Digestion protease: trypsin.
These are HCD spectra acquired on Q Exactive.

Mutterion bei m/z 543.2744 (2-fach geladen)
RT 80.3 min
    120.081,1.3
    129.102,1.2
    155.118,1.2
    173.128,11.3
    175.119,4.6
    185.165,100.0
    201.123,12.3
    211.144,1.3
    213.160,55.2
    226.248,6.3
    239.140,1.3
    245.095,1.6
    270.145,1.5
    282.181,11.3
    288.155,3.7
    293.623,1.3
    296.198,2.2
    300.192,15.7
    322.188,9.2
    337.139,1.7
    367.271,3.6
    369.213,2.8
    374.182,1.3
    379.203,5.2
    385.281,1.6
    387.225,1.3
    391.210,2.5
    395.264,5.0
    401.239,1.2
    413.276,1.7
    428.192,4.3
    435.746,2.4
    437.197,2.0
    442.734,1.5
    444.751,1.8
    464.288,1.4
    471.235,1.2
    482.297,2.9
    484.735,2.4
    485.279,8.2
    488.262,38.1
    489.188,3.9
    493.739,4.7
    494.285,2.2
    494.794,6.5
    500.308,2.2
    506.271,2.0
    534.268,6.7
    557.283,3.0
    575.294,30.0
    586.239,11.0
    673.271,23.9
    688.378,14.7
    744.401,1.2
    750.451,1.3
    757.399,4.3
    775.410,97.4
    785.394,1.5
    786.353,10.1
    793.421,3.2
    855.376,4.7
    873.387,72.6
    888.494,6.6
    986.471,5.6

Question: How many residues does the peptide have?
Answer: The peptide has 9 residues.

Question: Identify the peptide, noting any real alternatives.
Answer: VLSLSPS(ph)FR
Certainty: 99%

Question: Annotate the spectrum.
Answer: 120.081 = F immonium; 173.128 = internal LS-CO; 175.119 = y1; 185.165 = a2; 201.123 = internal LS; 213.160 = b2; 270.145 = internal SLS-H2O; 282.181 = b3-H2O; 288.155 = internal SLS; 293.623 = y4^2+; 300.192 = b3; 322.188 = y2; 337.139 = y5^2+; 385.281 = a4; 391.210 = y3-H3PO4; 395.264 = b4-H2O; 401.239 = internal LSLS; 413.276 = b4; 428.192 = y7-H2O^2+; 437.197 = y7^2+; 444.751 = y8-H3PO4^2+; 482.297 = b5-H2O; 484.735 = y8-H2O^2+; 488.262 = y4-H3PO4; 489.188 = y3; 493.739 = y8^2+; 494.285 = parent-H3PO4^2+; 500.308 = b5; 534.268 = parent-H2O^2+; 575.294 = y5-H3PO4; 586.239 = y4; 673.271 = y5; 688.378 = y6-H3PO4; 775.410 = y7-H3PO4; 786.353 = y6; 855.376 = y7-H2O; 873.387 = y7; 888.494 = y8-H3PO4; 986.471 = y8

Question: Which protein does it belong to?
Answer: Probable alpha,alpha-trehalose-phosphate synthase [UDP-forming] 8 (TPS8, Q0WUI9), residues 562 to 570; the same sequence is also encoded elsewhere (other genes: 5).

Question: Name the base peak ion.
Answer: The ion at m/z 185.165 is a2, corresponding to the first 2 residues (VL), charge 1+, minus CO.

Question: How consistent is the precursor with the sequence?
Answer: Since the calculated m/z is 543.2732, the error works out to +2.2 ppm.